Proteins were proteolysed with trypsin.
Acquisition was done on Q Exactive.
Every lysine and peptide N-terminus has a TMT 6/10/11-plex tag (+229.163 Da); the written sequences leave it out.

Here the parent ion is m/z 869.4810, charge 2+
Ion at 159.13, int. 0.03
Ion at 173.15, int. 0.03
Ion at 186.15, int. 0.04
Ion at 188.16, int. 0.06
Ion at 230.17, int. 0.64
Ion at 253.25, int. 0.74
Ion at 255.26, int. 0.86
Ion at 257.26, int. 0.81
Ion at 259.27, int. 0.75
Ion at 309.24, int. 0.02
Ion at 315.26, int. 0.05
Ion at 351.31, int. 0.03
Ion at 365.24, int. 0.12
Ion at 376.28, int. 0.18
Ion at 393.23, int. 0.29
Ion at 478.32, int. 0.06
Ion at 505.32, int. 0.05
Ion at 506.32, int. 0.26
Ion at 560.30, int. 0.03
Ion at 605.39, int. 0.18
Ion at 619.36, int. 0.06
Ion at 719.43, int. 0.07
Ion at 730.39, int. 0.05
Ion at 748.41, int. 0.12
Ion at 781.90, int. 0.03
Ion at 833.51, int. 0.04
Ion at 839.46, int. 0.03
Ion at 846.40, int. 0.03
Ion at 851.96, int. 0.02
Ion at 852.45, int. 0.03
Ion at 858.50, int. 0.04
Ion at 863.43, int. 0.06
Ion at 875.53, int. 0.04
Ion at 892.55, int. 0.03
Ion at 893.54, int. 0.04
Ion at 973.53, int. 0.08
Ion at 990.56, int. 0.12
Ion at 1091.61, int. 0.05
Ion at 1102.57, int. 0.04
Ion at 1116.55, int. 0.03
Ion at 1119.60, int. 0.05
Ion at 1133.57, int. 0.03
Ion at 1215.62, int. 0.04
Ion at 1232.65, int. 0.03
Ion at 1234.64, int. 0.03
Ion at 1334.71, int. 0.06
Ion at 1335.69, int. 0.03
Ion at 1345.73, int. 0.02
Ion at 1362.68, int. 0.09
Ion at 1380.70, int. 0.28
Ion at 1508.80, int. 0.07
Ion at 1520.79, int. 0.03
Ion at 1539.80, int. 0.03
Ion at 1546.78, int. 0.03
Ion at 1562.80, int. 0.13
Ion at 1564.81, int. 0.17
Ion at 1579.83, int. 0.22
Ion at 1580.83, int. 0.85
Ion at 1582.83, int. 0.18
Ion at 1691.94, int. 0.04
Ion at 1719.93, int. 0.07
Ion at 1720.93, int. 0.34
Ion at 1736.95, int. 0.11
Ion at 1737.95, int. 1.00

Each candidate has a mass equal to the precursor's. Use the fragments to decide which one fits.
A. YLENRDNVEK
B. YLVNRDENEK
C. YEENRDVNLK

Best fit: B

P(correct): 0.99
Interpreted peaks: 230.17 tag ion; 365.24 a1; 376.28 y1; 393.23 b1; 478.32 a2; 505.32 y2; 506.32 b2; 560.30 b7^2; 605.39 b3; 619.36 y3; 719.43 b4; 730.39 y4-H2O; 748.41 y4; 846.40 y5-NH3; 858.50 b5-NH3; 863.43 y5; 875.53 b5; 973.53 b6-NH3; 990.56 b6; 1091.61 a7; 1102.57 b7-NH3; 1116.55 y7-NH3; 1119.60 b7; 1133.57 y7; 1232.65 y8; 1345.73 y9; 1362.68 b9; 1737.95 precursor